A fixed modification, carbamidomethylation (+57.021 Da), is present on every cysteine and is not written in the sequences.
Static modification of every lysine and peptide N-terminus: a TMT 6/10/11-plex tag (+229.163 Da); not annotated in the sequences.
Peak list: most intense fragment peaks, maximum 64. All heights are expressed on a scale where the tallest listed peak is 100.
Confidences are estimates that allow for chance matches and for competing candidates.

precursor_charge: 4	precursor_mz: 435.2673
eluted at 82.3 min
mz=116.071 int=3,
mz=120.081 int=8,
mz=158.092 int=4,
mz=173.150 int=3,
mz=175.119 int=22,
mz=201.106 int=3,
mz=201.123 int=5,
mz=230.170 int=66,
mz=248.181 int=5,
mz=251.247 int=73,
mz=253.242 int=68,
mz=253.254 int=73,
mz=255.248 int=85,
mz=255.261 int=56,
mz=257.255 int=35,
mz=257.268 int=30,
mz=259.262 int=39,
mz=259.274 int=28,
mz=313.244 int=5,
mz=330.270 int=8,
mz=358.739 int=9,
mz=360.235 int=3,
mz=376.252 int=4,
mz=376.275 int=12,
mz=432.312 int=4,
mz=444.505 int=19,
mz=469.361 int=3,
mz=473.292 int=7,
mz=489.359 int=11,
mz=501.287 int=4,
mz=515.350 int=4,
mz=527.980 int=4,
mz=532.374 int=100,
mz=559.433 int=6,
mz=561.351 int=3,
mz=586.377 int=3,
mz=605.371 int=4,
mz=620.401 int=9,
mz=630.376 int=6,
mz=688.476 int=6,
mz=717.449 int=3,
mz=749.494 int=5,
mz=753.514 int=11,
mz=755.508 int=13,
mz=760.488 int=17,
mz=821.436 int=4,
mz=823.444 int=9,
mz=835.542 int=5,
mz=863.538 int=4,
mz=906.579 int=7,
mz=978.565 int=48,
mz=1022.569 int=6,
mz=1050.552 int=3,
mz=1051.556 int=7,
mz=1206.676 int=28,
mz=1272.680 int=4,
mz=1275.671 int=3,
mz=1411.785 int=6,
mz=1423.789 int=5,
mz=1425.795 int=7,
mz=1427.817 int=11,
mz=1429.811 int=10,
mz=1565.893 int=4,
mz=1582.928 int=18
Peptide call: KEFDLDKR
ID confidence: 99%
Modifications: only the fixed ones
Precursor mass error: +0.4 ppm
Matched intensity: 31%
Bonds covered: 5 of 7
Organism: Mytilus galloprovincialis
Neutral mass: 1737.040 Da
Order taken from the database: K1-E2, L5-D6
Marked peaks: {"532.37": "y_2+", "230.17": "whole tag", "978.57": "b_4+", "1206.68": "b_6+", "175.12": "y_1+", "760.49": "y_4+", "358.74": "b_2++", "120.08": "F immonium", "688.48": "a_2+", "559.43": "a_1+", "630.38": "y_3-NH3+", "835.54": "a_3+", "863.54": "b_3+", "158.09": "y_1-NH3+", "515.35": "y_2-NH3+", "586.38": "int. LDK"}

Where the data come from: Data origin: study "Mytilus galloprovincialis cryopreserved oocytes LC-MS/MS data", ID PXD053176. The sample derives from Mytilus galloprovincialis. Sample details: material: oocytes; multiplexed conditions: seawater control, DMSO 1.5 M, ethylene glycol 1.5 M, each cryoprotectant with flash freezing or monitored slow freezing; fraction: 5. The peptides come from proteins digested with trypsin. Spectrometer: LTQ Orbitrap Elite.